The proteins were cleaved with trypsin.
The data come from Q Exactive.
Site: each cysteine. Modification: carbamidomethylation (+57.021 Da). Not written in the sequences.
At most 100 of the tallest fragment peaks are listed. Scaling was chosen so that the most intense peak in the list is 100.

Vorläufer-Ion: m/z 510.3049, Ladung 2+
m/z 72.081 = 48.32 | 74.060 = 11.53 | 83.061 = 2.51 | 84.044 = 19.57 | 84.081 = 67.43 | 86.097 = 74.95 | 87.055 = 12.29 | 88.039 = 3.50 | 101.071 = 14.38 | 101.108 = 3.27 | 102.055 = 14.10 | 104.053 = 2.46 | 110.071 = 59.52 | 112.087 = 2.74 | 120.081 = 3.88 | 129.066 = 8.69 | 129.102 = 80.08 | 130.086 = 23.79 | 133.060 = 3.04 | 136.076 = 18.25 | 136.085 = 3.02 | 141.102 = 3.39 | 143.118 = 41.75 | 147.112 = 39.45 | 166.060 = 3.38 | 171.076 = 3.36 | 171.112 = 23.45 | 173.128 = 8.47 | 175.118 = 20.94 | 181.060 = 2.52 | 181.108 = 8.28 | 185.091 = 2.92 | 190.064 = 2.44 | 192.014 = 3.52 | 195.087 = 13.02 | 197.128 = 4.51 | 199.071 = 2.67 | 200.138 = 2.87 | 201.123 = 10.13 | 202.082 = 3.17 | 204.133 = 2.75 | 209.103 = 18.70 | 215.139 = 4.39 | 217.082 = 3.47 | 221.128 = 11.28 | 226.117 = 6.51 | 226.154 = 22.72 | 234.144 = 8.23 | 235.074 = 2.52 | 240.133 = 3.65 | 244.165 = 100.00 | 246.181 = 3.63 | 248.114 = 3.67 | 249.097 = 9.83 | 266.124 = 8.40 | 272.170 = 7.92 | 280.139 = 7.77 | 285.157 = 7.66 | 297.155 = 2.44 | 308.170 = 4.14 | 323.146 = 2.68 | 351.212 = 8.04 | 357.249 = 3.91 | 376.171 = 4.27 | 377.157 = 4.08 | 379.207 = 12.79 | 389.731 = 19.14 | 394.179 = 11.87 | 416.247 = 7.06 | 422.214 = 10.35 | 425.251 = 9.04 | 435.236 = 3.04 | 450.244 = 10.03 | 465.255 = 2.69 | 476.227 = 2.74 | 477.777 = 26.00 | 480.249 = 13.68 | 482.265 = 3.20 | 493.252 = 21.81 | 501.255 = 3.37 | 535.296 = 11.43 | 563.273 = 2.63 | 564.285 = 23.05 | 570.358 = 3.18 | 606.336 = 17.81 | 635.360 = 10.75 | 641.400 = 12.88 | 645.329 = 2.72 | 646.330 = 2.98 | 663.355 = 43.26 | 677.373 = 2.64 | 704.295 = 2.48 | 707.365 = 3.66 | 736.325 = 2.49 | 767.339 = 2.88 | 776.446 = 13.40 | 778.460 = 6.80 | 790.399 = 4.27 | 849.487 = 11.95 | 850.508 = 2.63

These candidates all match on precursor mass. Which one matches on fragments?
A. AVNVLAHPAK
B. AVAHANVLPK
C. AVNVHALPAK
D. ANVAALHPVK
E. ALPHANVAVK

Answer: B
Totals of matched b and y ions: 5 for A, 15 for B, 5 for C, 4 for D and 2 for E.

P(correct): 0.99
Peak assignments: 147.112 is y1+ | 244.165 is y2+ | 357.249 is y3+ | 570.358 is y5+ | 641.400 is y6+ | 778.460 is y7+ | 389.731 is y7++ | 849.487 is y8+ | 425.251 is y8++ | 171.112 is b2+ | 379.207 is b4+ | 450.244 is b5+ | 564.285 is b6+ | 663.355 is b7+ | 776.446 is b8+ | 129.102 is y1-H2O+ | 130.086 is y1-NH3+ | 226.154 is y2-H2O+ | 646.330 is b7-NH3+ | 143.118 is a2+ | 351.212 is a4+ | 635.360 is a7+ | 181.108 is int. AH-CO | 209.103 is int. AH | 280.139 is int. AHA | 285.157 is int. ANV | 308.170 is int. VAH | 323.146 is int. HAN | 394.179 is int. AHAN | 422.214 is int. HANV | 72.081 is V immonium | 84.081 is K-NH3 immonium | 86.097 is L/I immonium | 87.055 is N immonium | 101.108 is K immonium | 110.071 is H immonium